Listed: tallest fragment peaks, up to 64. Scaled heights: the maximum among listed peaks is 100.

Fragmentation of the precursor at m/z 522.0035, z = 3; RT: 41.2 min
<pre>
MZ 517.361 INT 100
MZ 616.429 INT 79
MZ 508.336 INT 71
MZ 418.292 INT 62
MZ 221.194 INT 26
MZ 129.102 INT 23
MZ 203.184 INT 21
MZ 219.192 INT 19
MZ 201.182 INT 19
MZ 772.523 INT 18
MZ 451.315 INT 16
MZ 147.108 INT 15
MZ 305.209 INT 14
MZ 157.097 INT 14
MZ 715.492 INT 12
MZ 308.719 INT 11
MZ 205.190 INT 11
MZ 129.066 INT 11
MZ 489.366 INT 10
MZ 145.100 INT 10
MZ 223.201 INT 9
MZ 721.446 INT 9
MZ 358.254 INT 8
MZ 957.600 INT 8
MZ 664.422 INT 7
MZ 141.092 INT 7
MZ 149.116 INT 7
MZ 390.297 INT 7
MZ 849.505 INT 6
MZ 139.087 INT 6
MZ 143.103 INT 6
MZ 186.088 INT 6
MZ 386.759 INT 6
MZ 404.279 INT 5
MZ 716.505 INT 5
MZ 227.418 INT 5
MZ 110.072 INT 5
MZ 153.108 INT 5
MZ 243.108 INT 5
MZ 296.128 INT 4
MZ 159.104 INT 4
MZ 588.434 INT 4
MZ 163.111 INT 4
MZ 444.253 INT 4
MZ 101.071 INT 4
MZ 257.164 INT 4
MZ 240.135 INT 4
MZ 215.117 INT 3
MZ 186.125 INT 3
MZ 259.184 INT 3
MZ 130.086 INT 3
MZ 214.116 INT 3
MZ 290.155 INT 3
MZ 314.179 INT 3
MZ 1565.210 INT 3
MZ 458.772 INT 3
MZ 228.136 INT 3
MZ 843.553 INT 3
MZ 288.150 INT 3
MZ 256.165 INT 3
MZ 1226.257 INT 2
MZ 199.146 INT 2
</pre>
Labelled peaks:
y_1 +K[iTRAQ8plex] 451.315
y_2 +G 508.336
y_4 +GV 664.422
y_5 +G 721.446
y_7 +GA 849.505
b_1 +[iTRAQ8plex]-L 418.292
b_2 +V 517.361
b_3 +V 616.429
b_4 +V 715.492
b_5 +G 772.523
b_6 +A 843.553
b_8 +GG 957.600
a_1 390.297
a_2 489.366
a_3 588.434
GA-CO internal 101.071
GA internal 129.066
VG-CO internal 129.102
VG internal 157.097
GAG internal 186.088
GGV internal 214.116
GAGG internal 243.108
VVG internal 256.165
tag ion 305.209
Match: [iTRAQ8plex]-LVVVGAGGVGK[iTRAQ8plex] - 99%
Modifications: an iTRAQ 8-plex tag on the N-terminus and an iTRAQ 8-plex tag on K11; Chemical formula: C57[13C]14H126N18[15N]2O18; Error: -5.3 ppm; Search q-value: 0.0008; Neutral mass: 1562.989 Da

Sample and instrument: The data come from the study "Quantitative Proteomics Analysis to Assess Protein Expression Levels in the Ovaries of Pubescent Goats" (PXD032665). Sample source (organism): Capra hircus. Sample details: strain: Anhui white goat; material: ovary; itraq mix: prepubertal and pubertal ovaries. The protein sample was treated with trypsin for digestion. Measured on Q Exactive HF.